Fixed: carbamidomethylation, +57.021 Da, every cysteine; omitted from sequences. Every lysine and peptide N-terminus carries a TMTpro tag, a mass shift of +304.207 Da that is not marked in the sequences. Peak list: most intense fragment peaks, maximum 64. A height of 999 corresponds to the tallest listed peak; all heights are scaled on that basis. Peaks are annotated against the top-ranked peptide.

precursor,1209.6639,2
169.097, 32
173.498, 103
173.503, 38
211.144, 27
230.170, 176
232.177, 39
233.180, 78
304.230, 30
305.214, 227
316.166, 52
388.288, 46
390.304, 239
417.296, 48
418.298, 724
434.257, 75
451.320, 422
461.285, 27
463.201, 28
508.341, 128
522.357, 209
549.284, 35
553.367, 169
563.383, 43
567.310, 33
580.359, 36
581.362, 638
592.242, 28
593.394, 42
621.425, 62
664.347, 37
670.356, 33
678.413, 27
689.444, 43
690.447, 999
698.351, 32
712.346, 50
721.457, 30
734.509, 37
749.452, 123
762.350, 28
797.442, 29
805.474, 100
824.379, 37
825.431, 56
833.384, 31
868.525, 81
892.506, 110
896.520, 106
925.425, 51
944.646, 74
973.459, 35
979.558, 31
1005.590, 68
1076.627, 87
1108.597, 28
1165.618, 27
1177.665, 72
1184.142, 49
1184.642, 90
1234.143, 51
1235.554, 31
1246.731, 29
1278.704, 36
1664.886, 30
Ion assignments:
- 451.320: y1
- 522.357: y2
- 593.394: y3
- 690.447: y4
- 805.474: y5
- 892.506: y6
- 1005.590: y7
- 1076.627: y8
- 1246.731: y10
- 418.298: b1
- 581.362: b2
- 678.413: b3
- 749.452: b4
- 896.520: b5
- 979.558: b6-CH4SO
- 1108.597: b7-CH4SO
- 1165.618: b8-CH4SO
- 1278.704: b9-CH4SO
- 1664.886: b13-CH4SO
- 390.304: a1
- 553.367: a2
- 721.457: a4
- 868.525: a5
- 1177.665: precursor-CH4SO++
- 169.097: internal-PA
- 316.166: internal-PAF
- 463.201: internal-PAFM[+15.9949]
- 592.242: internal-PAFM[+15.9949]E
- 305.214: tag ion
Assignment: LYPAFM[+15.9949]EGIALSDPAAK
Certainty: near certain, 99%
Molecular formula: C99[13C]14H178N20[15N]4O31S
Precursor error: -1.2 ppm
Explained intensity: 72%
Backbone bonds with an ion: 14 of 16
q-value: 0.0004
From protein: Active breakpoint cluster region-related protein (Abr, A0A0G2JTR4)
Observed mass: 2417.313 Da

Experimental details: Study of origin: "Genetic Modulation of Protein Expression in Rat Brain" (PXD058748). The sample comes from Rattus norvegicus. Conditions of this sample: material: whole brain. Digestion enzyme: trypsin. Acquired on Orbitrap Fusion with HCD.